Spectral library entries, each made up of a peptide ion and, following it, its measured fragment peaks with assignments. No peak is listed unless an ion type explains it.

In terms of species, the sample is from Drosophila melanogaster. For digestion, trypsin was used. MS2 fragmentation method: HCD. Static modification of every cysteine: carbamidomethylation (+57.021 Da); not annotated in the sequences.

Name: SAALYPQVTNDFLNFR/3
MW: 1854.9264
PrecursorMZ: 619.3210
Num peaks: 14
120.082 100 immonium F
131.082 41 a2
136.077 74 immonium Y
159.077 32 b2
175.120 20 y1
230.114 34 b3
256.167 11 int AAL
325.189 25 b4-18
343.199 12 b4
549.319 23 y4
696.386 36 y5
811.411 33 y6
925.456 25 y7
1026.506 25 y8
ID confidence: 0.99